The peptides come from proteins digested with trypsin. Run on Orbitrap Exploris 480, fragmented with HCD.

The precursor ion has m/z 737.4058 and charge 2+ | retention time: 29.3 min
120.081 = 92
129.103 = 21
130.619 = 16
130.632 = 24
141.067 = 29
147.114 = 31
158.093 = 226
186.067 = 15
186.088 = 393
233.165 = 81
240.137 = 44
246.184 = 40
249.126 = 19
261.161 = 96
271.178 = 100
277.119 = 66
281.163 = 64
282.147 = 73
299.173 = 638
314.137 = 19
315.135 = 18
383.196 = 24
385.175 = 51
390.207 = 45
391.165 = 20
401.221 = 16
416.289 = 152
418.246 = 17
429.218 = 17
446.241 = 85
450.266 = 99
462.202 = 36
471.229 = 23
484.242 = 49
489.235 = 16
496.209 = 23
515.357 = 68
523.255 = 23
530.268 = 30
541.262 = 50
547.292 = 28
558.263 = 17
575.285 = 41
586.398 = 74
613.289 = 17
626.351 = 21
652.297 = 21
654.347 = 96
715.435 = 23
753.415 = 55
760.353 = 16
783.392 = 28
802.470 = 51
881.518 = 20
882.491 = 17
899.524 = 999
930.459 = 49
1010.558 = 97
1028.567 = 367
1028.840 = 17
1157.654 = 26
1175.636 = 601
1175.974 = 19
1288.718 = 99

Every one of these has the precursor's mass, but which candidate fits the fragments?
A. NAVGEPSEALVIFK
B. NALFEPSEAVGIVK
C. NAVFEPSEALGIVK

B (NALFEPSEAVGIVK). Matched b and y ions by option: 4 for A, 16 for B and 5 for C.

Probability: 99%
What each peak is: 147.114 is y1, 246.184 is y2, 416.289 is y4, 515.357 is y5, 586.398 is y6, 715.435 is y7, 802.470 is y8, 899.524 is y9, 450.266 is y9^2, 1028.567 is y10, 1175.636 is y11, 1288.718 is y12, 186.088 is b2, 299.173 is b3, 446.241 is b4, 575.285 is b5, 129.103 is y1-H2O, 881.518 is y9-H2O, 882.491 is y9-NH3, 1010.558 is y10-H2O, 281.163 is b3-H2O, 282.147 is b3-NH3, 429.218 is b4-NH3, 558.263 is b5-NH3, 158.093 is a2, 271.178 is a3, 418.246 is a4, 547.292 is a5, 233.165 is int(LF-CO), 249.126 is int(FE-CO), 261.161 is int(LF), 277.119 is int(FE), 314.137 is int(EPS), 385.175 is int(PSEA), 390.207 is int(LFE), 484.242 is int(PSEAV), 541.262 is int(PSEAVG), 120.081 is imm. F